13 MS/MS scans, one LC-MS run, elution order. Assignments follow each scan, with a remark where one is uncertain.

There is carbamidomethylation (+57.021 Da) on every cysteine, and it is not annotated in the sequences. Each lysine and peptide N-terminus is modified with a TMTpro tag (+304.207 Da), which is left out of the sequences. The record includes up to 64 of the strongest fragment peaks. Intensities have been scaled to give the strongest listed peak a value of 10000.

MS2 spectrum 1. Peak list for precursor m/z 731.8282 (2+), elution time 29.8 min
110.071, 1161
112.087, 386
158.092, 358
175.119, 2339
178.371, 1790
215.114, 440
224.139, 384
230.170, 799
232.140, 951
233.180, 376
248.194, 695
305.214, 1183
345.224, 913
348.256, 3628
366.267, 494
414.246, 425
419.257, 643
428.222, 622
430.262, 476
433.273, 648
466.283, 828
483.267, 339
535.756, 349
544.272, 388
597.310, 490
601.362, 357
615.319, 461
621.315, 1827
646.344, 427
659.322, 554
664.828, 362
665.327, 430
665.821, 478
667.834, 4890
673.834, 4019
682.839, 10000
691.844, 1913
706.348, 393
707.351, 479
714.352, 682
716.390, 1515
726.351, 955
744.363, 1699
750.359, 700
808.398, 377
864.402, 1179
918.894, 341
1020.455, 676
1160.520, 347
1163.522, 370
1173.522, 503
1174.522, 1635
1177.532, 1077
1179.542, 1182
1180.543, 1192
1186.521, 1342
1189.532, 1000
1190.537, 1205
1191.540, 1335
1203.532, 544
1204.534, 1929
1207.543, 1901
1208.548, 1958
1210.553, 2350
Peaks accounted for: 175.12 y1; 232.14 y2; 345.22 y3; 419.26 b1; 621.32 b3; 750.36 b4; 864.40 b5; 158.09 y1-NH3; 215.11 y2-NH3; 414.25 y4-H3PO4; 615.32 y6-H3PO4; 744.36 y7-H3PO4; 1020.46 b7-H3PO4; 682.84 precursor-H3PO4++; 112.09 immonium R-NH3; 305.21 tag ion
Peptide call: NSDENSS[Phospho]IGR 90%; else NSDENS[Phospho]SIGR 5%
The doubt is over which residue is modified.
Calculated mass: 1461.6422 Da; Precursor mass error: -0.2 ppm; Cleavages seen: 7 of 9; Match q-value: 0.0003; Species: Mus musculus

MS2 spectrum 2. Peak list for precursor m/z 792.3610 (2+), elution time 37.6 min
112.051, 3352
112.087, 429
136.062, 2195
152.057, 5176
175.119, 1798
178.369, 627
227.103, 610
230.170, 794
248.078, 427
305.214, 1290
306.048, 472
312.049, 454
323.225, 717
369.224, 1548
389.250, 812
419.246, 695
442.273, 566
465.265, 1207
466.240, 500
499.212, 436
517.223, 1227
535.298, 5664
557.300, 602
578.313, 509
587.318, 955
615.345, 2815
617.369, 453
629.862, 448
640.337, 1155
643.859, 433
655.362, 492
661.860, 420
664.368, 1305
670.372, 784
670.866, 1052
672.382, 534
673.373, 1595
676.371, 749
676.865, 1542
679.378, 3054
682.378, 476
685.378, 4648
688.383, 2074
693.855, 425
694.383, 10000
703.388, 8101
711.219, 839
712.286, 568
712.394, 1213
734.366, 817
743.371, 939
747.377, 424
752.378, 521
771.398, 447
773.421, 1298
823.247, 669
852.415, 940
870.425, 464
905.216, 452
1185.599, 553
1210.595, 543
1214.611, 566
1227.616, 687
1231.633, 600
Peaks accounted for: 175.12 y1; 389.25 y3; 615.35 y5; 771.40 y7-H3PO4; 617.37 b3-H3PO4; 1210.60 b8-H3PO4; 743.37 precursor-H3PO4++; 112.09 immonium R-NH3; 305.21 tag ion
Peptide call: S[Phospho]SRSS[Phospho]PELTR 45%; else SS[Phospho]RSS[Phospho]PELTR 20%; else S[Phospho]SRS[Phospho]SPELTR 15%; else SS[Phospho]RS[Phospho]SPELTR 5%
The doubt is over which residue is modified.
Species: Mus musculus

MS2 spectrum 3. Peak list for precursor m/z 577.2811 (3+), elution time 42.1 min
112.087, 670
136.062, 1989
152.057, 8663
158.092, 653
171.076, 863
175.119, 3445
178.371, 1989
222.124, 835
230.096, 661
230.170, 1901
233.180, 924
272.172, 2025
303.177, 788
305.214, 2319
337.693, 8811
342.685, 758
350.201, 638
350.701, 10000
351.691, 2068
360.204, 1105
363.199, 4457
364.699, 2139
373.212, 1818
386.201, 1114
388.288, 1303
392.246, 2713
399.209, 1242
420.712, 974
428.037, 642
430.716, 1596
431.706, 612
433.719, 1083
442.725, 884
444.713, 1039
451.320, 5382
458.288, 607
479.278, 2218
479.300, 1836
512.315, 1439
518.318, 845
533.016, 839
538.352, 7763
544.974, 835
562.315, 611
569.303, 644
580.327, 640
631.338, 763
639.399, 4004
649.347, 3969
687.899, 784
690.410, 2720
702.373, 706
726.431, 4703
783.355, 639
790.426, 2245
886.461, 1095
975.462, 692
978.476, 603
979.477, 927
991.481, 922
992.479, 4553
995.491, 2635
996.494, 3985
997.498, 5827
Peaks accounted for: 451.32 y1; 538.35 y2; 639.40 y3; 726.43 y4; 886.46 y5; 392.25 b1; 479.28 b2; 580.33 b3; 562.32 b3-H2O; 649.35 b4-H3PO4; 305.21 tag ion
Peptide call: SSTS[Phospho]PCSTSK 98%
Calculated mass: 1728.8251 Da; Precursor mass error: -2.1 ppm; Cleavages seen: 8 of 9; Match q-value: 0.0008; Species: Mus musculus

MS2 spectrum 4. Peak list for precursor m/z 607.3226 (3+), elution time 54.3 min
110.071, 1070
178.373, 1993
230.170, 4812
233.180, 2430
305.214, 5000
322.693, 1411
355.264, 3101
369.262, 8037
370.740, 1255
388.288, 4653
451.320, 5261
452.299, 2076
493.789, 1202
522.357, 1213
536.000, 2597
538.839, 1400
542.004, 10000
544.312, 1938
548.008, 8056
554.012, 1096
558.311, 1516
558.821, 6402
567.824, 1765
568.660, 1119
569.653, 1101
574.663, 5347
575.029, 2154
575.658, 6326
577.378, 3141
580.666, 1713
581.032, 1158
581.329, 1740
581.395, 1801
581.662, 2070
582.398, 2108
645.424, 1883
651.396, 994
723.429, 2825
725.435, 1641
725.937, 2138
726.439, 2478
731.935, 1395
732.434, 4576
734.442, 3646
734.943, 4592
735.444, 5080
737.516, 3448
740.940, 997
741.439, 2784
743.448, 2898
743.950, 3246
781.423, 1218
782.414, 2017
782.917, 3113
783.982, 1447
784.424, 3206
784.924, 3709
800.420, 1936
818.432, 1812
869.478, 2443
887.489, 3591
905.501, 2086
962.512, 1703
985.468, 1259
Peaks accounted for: 451.32 y1; 737.52 b1; 369.26 b1++; 558.31 b5++; 985.47 y7-H3PO4; 452.30 b3-H3PO4++; 574.66 precursor-H3PO4+++; 305.21 tag ion
Peptide call: KPS[Phospho]GGSS[Phospho]K 60%; else KPS[Phospho]GGS[Phospho]SK 30%
The doubt is over which residue is modified.
Species: Mus musculus

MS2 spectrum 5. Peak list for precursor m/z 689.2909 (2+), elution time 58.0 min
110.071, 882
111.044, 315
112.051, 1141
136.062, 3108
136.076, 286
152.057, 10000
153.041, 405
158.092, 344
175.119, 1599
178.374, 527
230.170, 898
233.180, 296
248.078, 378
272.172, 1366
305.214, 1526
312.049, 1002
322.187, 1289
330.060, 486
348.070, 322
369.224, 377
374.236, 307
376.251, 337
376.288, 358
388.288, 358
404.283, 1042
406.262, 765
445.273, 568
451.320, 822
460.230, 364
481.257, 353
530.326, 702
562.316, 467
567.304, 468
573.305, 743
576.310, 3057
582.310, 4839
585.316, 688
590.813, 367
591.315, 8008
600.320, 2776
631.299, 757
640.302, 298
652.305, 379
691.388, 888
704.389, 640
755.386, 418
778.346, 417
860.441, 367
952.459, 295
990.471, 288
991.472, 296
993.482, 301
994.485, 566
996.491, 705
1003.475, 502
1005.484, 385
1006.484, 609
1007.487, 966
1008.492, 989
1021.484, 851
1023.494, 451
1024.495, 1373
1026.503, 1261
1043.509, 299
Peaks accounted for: 175.12 y1; 322.19 y2; 404.28 b1; 158.09 y1-NH3; 652.31 y6-H3PO4; 530.33 b3-H3PO4; 704.39 b5-H3PO4; 376.29 a1; 640.30 precursor-H3PO4++; 305.21 tag ion
Peptide call: VGS[Phospho]SSSS[Phospho]FR 60%; else VGS[Phospho]SSS[Phospho]SFR 25%; else something else 15%
The doubt is over which residue is modified.

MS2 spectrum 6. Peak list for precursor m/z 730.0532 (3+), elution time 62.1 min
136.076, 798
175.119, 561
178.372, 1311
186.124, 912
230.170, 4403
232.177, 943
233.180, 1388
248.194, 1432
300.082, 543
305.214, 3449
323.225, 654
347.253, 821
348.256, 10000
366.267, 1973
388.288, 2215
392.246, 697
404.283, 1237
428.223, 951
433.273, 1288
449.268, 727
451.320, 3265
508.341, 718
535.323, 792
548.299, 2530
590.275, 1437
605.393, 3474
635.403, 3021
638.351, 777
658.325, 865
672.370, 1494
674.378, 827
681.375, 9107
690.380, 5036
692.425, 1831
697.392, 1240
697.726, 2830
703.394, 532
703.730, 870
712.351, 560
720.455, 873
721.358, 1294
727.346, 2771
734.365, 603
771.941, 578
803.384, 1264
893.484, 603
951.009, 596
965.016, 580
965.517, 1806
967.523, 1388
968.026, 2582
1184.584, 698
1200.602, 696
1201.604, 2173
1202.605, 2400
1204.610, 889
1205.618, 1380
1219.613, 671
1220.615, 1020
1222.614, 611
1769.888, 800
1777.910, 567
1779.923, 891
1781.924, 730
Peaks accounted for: 451.32 y1; 508.34 y2; 605.39 y3; 692.43 y4; 433.27 b1; 548.30 b2; 734.37 b4; 771.94 y9-H3PO4++; 803.38 b5-H3PO4; 697.39 precursor-H3PO4+++; 136.08 immonium Y; 305.21 tag ion; 697.73 precursor-H3PO4+++ iso1
Peptide call: QDGES[Phospho]YKSPGK 95%
Calculated mass: 2187.1394 Da; Precursor mass error: -0.8 ppm; Cleavages seen: 7 of 10; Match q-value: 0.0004; Species: Mus musculus

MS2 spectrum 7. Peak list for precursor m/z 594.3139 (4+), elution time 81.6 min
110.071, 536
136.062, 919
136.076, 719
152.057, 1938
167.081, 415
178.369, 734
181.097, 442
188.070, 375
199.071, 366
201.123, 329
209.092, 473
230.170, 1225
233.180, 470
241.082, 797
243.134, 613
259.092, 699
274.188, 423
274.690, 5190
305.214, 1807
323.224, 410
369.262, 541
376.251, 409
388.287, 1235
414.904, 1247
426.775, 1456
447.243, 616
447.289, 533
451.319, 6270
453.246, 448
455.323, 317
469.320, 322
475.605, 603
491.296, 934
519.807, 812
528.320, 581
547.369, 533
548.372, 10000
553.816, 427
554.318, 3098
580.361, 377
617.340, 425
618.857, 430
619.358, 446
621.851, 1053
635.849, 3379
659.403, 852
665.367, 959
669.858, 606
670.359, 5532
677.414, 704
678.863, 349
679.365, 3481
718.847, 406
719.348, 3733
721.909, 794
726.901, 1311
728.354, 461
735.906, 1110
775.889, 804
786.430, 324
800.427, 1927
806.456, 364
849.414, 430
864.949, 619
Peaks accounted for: 451.32 y1; 548.37 y2; 274.69 y2++; 677.41 y3; 806.46 y4; 369.26 b1++; 426.78 b2++; 491.30 b3++; 519.81 b4++; 728.35 b7++; 849.41 b9++; 659.40 y3-H2O; 554.32 b5-H3PO4++; 635.85 b6-H3PO4++; 679.37 b7-H3PO4++; 719.35 b7-H2O++; 735.91 b8-H3PO4++; 775.89 b8-H2O++; 800.43 b9-H3PO4++; 864.95 b10-H3PO4++; 201.12 internal-SL; 241.08 internal-EE-H2O; 243.13 internal-LE; 259.09 internal-EE; 136.08 immonium Y; 305.21 tag ion
Peptide call: KDEGS[Phospho]YSLEEPK 99%
Calculated mass: 2373.2287 Da; Precursor mass error: -0.9 ppm; Cleavages seen: 9 of 11; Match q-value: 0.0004; Species: Mus musculus

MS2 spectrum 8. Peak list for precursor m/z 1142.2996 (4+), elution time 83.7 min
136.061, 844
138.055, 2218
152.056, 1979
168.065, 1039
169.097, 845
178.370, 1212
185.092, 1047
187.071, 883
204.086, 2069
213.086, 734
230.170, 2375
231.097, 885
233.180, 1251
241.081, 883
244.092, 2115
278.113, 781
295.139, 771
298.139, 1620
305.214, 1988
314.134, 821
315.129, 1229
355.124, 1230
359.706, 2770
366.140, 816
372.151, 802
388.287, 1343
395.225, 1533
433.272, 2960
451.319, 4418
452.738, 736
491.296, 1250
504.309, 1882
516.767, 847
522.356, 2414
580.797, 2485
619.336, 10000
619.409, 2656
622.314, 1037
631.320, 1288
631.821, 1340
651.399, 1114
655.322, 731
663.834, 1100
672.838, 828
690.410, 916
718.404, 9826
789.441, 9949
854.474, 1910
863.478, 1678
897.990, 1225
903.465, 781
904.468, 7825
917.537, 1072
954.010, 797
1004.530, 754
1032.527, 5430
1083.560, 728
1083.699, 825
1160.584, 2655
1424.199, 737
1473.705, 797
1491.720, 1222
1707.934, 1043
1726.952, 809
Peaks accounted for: 451.32 y1; 522.36 y2; 651.40 y3; 1083.70 y4; 903.47 y10++; 433.27 b1; 504.31 b2; 619.34 b3; 718.40 b4; 789.44 b5; 904.47 b6; 1032.53 b7; 1160.58 b8; 1491.72 b11; 1707.93 y10-H3PO4; 854.47 y10-H3PO4++; 897.99 y11-H3PO4++; 1083.56 y14-H3PO4++; 1473.71 b11-H2O; 690.41 a4; 1004.53 a7; 169.10 internal-PA; 185.09 internal-SP; 187.07 internal-AD; 213.09 internal-TE-H2O; 231.10 internal-TE; 244.09 internal-DQ; 298.14 internal-PAE; 315.13 internal-ADQ; 372.15 internal-DQQ; 305.21 tag ion
Peptide call: QADVADQQTTELPAENGETENQSPAS[Phospho]EEEKEAK 75%; else QADVADQQTTELPAENGETENQS[Phospho]PASEEEKEAK 25%
The doubt is over which residue is modified.
Species: Mus musculus

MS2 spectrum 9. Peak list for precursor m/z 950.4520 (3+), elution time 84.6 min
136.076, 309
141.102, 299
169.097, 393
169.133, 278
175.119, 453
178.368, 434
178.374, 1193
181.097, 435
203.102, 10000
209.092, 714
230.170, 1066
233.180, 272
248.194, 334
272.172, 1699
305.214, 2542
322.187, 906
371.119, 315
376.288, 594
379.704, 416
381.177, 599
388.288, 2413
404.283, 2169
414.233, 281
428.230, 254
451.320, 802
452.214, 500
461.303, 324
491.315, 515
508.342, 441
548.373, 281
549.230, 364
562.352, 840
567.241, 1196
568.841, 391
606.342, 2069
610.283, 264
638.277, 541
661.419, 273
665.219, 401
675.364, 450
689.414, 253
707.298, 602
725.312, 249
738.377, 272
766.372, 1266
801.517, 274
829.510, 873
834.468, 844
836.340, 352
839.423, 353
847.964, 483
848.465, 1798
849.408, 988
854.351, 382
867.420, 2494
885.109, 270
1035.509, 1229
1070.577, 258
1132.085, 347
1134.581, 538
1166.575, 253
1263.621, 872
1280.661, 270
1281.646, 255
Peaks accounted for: 203.10 y2; 404.28 b1; 491.32 b2; 606.34 b3; 766.37 b4; 867.42 b5; 1035.51 b7; 1134.58 b8; 1263.62 b9; 848.47 b10++; 849.41 b5-H2O; 376.29 a1; 738.38 a4; 839.42 a5; 141.10 internal-PA-CO; 169.10 internal-PA; 562.35 internal-EK; 661.42 internal-VEK; 829.51 internal-PAVEK; 305.21 tag ion
Peptide call: VSDCTPAVEKPVSDADAS[Phospho]EPS 55%; else VSDCTPAVEKPVS[Phospho]DADASEPS 40%
The doubt is over which residue is modified.
Species: Mus musculus

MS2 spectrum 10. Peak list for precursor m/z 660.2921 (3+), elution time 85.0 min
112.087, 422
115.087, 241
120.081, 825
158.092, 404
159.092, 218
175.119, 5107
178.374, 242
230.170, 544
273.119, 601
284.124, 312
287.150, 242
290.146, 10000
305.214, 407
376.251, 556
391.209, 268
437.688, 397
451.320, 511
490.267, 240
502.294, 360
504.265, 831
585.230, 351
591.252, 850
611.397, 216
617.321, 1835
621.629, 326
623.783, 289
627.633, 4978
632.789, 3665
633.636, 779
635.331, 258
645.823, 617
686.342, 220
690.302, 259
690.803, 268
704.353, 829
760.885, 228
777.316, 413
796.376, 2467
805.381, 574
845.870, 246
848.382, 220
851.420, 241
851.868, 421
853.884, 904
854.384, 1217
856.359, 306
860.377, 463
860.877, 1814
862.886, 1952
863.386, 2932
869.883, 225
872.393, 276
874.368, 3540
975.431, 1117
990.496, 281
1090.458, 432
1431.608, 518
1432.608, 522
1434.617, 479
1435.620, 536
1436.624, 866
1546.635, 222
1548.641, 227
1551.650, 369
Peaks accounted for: 175.12 y1; 290.15 y2; 591.25 y4; 777.32 y6; 874.37 y7; 437.69 y7++; 632.79 y10++; 690.30 y11++; 376.25 b1; 158.09 y1-NH3; 273.12 y2-NH3; 856.36 y7-H2O; 623.78 y10-H2O++; 502.29 b3-H3PO4; 617.32 b4-H3PO4; 704.35 b5-H3PO4; 851.42 b6-H3PO4; 504.27 b7-H3PO4++; 645.82 b10-H3PO4++; 796.38 b12-H3PO4++; 853.88 b13-H3PO4++; 627.63 precursor-H3PO4+++; 284.12 internal-PGE; 391.21 internal-SFR; 585.23 internal-PGEWD; 112.09 immonium R-NH3; 120.08 immonium F; 159.09 immonium W; 305.21 tag ion; 690.80 y11++ iso1; 854.38 b13-H3PO4++ iso1
Peptide call: AGS[Phospho]DSFRPGEWDDR 75%; else AGSDS[Phospho]FRPGEWDDR 20%
The doubt is over which residue is modified.
Species: Mus musculus

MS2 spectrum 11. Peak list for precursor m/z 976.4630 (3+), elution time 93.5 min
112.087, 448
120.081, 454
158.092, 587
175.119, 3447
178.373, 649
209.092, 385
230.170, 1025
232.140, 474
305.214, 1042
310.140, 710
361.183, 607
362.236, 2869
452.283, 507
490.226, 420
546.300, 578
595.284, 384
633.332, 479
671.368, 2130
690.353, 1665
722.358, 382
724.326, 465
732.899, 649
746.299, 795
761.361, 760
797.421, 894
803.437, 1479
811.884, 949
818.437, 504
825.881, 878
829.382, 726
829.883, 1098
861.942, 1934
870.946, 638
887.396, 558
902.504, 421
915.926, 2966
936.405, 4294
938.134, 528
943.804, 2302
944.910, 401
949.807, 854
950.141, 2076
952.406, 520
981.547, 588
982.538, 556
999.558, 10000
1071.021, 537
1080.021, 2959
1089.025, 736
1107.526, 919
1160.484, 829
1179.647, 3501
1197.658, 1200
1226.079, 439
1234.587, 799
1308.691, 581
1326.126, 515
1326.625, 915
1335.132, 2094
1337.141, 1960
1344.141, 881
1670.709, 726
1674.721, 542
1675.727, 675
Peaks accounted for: 175.12 y1; 232.14 y2; 546.30 y6; 633.33 y7; 690.35 y8; 803.44 y9; 902.50 y10; 999.56 y11; 362.24 b1; 671.37 b4; 818.44 b5; 1107.53 b8; 761.36 b11++; 825.88 b12++; 158.09 y1-NH3; 981.55 y11-H2O; 982.54 y11-NH3; 1179.65 y13-H3PO4; 1308.69 y14-H3PO4; 732.90 y15-H3PO4++; 797.42 y16-H3PO4++; 861.94 y17-H3PO4++; 1080.02 y21-H3PO4++; 1234.59 y24-H3PO4++; 915.93 b14-H3PO4++; 943.80 precursor-H3PO4+++; 310.14 internal-PPD; 112.09 immonium R-NH3; 120.08 immonium F; 305.21 tag ion
Peptide call: GPPDFSSDEEREPT[Phospho]PVLGSGASVGR 99%
Calculated mass: 2926.3671 Da; Precursor mass error: +0.0 ppm; Cleavages seen: 14 of 24; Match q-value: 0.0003; Species: Mus musculus

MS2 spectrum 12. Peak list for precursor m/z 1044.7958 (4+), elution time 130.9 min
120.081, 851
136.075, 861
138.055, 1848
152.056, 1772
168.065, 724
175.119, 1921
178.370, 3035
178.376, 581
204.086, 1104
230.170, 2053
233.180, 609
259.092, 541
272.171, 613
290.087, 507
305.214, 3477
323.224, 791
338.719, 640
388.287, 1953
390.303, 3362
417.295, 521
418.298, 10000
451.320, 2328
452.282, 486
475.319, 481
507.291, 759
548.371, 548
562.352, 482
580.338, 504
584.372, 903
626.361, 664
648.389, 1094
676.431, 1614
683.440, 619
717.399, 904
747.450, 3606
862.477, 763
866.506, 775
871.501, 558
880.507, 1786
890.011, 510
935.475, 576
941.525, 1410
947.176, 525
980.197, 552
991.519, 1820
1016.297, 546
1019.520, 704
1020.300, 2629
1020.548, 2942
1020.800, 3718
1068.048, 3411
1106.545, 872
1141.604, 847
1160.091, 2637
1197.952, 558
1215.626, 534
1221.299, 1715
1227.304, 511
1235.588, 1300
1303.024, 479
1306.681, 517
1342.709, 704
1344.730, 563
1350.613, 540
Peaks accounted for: 175.12 y1; 747.45 y6; 862.48 y7; 991.52 y8; 1106.55 y9; 1235.59 y10; 1350.61 y11; 935.48 y13++; 1019.52 y15++; 1068.05 y16++; 1160.09 y18++; 418.30 b1; 584.37 b3-H3PO4; 683.44 b4-H3PO4; 941.53 b6-H3PO4; 1141.60 b8-H3PO4; 880.51 b11-H3PO4++; 390.30 a1; 1020.30 precursor-H3PO4++++; 259.09 internal-EE; 120.08 immonium F; 305.21 tag ion; 1020.55 precursor-H3PO4++++ iso1; 1020.80 precursor-H3PO4++++ iso2
Peptide call: LPS[Phospho]VEEAEVSKPSPPASKDEDEDFQAILR 99%
Calculated mass: 4175.1497 Da; Precursor mass error: +1.1 ppm; Cleavages seen: 12 of 28; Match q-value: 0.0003; Species: Mus musculus

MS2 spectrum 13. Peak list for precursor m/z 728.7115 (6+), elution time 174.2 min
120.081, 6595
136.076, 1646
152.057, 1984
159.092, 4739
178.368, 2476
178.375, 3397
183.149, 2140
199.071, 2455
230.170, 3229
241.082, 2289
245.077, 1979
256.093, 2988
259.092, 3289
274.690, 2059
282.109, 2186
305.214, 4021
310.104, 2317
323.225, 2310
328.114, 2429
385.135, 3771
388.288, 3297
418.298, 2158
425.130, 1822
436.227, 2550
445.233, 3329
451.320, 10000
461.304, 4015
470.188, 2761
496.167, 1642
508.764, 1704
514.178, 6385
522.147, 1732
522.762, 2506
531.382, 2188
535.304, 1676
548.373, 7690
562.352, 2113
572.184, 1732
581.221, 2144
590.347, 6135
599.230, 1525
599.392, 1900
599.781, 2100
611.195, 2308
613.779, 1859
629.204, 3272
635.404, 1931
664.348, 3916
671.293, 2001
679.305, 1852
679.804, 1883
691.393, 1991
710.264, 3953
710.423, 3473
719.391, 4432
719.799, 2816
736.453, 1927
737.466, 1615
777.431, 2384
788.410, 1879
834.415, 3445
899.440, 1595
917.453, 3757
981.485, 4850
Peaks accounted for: 451.32 y1; 548.37 y2; 274.69 y2++; 635.40 y3; 736.45 y4; 719.39 b4; 834.42 b5; 981.49 b6; 691.39 a4; 120.08 immonium F; 159.09 immonium W; 305.21 tag ion
Peptide call: GEDLDFWLSTTPPPAAAPIPAPSTEELAAS[Phospho]TITSPK 20%; else GEDLDFWLSTT[Phospho]PPPAAAPIPAPSTEELAASTITSPK 15%; else GEDLDFWLSTTPPPAAAPIPAPSTEELAAST[Phospho]ITSPK 10%; else GEDLDFWLS[Phospho]TTPPPAAAPIPAPSTEELAASTITSPK 10%; else something else 45%
The doubt is over which residue is modified.

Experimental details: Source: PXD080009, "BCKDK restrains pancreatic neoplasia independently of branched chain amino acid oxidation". The sample under study is from Mus musculus. Sample details: material: pancreas tissue; extract: phosphopeptide enrichment (Fe-NTA). Enzyme: trypsin. Which instrument and fragmentation? Orbitrap Fusion Lumos and HCD.